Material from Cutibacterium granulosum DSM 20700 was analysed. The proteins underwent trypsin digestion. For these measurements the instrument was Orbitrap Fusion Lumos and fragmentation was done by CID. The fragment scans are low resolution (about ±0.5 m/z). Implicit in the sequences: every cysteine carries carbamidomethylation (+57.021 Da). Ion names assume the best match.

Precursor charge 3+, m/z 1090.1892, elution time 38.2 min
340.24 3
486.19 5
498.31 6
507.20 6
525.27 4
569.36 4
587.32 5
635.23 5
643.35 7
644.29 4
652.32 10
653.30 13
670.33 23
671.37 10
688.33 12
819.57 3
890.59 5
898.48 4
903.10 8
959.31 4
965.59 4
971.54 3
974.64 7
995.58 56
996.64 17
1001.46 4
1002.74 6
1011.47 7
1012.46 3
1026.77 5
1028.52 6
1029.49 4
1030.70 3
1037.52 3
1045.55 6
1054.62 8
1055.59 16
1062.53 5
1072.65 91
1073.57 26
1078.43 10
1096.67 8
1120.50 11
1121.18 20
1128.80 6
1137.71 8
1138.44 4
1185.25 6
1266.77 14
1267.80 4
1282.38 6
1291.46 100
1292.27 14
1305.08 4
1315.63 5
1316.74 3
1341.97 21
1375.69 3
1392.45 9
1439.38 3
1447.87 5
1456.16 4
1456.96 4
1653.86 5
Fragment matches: 1291.46 y26++; 995.58 y10+; 670.33 b7-H2O+; 1341.97 y27++; 996.64 y10+ M+1; 1266.77 y13+; 688.33 b7+; 1120.50 y23++; 671.37 b7-H2O+ M+1; 1392.45 y28++; 1096.67 y11+; 903.10 y18++; 1137.71 b23++; 643.35 y6+; 1011.47 b10-H2O+; 1185.25 y24++; 498.31 y10++; 587.32 b6+; 486.19 b5+; 569.36 b6-H2O+; 1267.80 y13+ M+1; 898.48 y9+; 644.29 y6+ M+1; 340.24 b4-H2O+; 1375.69 b14-H2O+
Peptide call: GATQQTTPDEPPVAASAHQDGLTPPSAPAGQDR
Estimated probability: 0.90
Chemical formula: C136H214N42O52
Calculated monoisotopic mass: 3267.5392 Da
Error: +2.0 ppm
Bond coverage: 11 of 32
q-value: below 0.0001
Observed mass: 3267.546 Da